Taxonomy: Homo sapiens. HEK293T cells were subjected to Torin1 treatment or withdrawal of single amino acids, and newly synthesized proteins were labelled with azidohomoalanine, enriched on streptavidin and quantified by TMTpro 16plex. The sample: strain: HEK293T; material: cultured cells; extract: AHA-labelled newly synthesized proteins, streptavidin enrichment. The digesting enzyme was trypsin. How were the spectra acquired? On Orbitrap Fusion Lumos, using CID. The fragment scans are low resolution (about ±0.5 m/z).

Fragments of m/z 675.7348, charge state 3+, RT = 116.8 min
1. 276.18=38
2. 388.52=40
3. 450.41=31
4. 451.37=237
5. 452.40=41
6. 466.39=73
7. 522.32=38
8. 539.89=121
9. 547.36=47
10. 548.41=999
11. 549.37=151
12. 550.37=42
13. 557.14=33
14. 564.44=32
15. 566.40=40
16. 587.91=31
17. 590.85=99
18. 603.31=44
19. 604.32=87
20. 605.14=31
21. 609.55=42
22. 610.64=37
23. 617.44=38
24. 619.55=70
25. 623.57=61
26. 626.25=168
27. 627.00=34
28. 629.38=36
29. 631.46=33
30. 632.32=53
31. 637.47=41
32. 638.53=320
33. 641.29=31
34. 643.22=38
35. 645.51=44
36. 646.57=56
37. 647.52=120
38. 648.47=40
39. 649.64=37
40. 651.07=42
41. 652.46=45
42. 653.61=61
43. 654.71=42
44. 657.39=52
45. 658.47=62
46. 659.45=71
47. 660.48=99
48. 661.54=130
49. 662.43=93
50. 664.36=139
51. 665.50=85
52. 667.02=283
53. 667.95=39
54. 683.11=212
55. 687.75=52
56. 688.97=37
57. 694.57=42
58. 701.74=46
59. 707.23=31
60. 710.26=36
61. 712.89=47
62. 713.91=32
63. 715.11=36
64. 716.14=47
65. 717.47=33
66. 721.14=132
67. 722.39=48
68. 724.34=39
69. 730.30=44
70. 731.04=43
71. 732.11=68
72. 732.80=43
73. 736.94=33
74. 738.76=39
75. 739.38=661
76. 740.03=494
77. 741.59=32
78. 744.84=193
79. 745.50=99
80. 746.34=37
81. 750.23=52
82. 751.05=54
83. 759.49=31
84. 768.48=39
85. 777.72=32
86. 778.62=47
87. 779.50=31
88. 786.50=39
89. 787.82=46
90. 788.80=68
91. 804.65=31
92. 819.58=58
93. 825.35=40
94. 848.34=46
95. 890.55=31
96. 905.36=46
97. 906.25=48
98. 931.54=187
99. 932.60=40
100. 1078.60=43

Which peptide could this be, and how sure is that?
(tmtpro)-VDLLGEFQSALPK(tmtpro), 99%

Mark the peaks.
548.41 y2, 739.38 b11++, 638.53 b9-H2O++, 451.37 y1, 683.11 b10++, 931.54 b6, 549.37 y2 isotope, 661.54 y3, 539.89 b7++, 647.52 b9++, 745.50 b4, 819.58 y5, 1078.60 b7, 452.40 y1 isotope, 932.60 b6 isotope, 746.34 b4 isotope

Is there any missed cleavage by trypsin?
Zero missed sites.

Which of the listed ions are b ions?
b4, b6, b7, b9, b10 and b11.

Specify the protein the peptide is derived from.
Interferon-stimulated 20 kDa exonuclease-like 2 (ISG20L2, Q9H9L3), residues 116 to 128.

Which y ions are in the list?
y1, y2, y3 and y5.